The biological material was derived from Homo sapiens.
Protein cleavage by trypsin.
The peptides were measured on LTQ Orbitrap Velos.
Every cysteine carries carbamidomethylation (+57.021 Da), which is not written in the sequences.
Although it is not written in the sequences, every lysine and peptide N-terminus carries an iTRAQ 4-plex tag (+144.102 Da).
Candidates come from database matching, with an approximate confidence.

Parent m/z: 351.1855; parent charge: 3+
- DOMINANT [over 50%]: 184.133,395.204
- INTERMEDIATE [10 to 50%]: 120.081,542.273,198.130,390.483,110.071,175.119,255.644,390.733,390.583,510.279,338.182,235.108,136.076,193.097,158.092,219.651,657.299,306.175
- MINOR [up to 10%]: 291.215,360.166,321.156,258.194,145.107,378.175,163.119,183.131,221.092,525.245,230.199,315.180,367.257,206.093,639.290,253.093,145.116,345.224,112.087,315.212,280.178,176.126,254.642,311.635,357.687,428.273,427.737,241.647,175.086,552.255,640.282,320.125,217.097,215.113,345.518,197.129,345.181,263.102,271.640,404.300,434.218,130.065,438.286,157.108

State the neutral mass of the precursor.
It comes to 1050.535 Da, via (m/z − 1.00728) × 3.

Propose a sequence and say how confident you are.
  LHDFGYR	almost certain

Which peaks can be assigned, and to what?
* 110.071 = imm H
* 112.087 = imm R-NH3
* 120.081 = imm F
* 136.076 = imm Y
* 157.108 = y1-H2O
* 158.092 = y1-NH3
* 175.119 = y1
* 193.097 = GY-CO internal
* 198.130 = b2^2
* 221.092 = GY internal
* 230.199 = a1
* 235.108 = DF-CO internal
* 253.093 = HD internal
* 255.644 = b3^2
* 258.194 = b1
* 263.102 = DF internal
* 271.640 = y4^2
* 320.125 = DFG internal
* 321.156 = y2-NH3
* 338.182 = y2
* 345.181 = p-H2O^3
* 345.518 = p-H2O^3 13C
* 357.687 = b5^2
* 367.257 = a2
* 378.175 = y3-NH3
* 395.204 = y3
* 510.279 = b3
* 525.245 = y4-NH3
* 542.273 = y4
* 639.290 = y5-H2O
* 657.299 = y5

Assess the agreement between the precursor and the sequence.
Against the calculated m/z of 351.1862, the error is -2.1 ppm.

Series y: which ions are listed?
y1, y2, y3, y4 and y5.

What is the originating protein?
Nicotinamide phosphoribosyltransferase (NAMPT, P43490), residues 190 to 196.